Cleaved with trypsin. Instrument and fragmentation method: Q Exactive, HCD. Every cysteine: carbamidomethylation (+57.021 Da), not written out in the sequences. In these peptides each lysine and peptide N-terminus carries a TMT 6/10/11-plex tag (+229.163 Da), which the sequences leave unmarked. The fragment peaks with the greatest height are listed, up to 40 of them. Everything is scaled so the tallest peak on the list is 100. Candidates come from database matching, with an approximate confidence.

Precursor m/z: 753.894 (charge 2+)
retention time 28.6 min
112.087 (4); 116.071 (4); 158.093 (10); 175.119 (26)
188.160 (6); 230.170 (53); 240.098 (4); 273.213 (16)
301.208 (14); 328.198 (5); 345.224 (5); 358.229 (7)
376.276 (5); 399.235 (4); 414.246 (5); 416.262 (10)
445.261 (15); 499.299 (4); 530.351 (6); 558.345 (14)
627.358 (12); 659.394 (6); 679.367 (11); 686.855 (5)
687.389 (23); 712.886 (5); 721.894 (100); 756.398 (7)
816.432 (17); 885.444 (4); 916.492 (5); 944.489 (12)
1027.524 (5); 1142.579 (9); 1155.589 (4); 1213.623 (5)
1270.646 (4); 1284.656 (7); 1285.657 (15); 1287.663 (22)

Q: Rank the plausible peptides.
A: AGSLEEQM[+15.9949]AGLR
Confidence: very strong, 99%
Next best: none

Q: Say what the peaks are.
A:
112.087: R-NH3 immonium
158.093: y1-NH3
175.119: y1
230.170: intact tag
273.213: a1
301.208: b1
328.198: y3-NH3
345.224: y3
358.229: b2
399.235: y4-NH3
416.262: y4
445.261: b3
499.299: y5-CH4SO
530.351: a4
558.345: b4
627.358: y6-CH4SO
659.394: a5
687.389: b5
721.894: prec-CH4SO++
756.398: y7-CH4SO
816.432: b6
885.444: y8-CH4SO
916.492: a7
944.489: b7
1027.524: b8-CH4SO
1142.579: y11-CH4SO
1155.589: b10-CH4SO

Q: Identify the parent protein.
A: Alpha-actinin-3 (Actn3, O88990), residues 674 to 685.

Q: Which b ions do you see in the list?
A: b1, b2, b3, b4, b5, b6 and b7.

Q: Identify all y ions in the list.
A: y1, y3 and y4.

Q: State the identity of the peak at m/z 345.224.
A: The peak at m/z 345.224 is the ion y3, which here means the last 3 residues (GLR), charge 1+.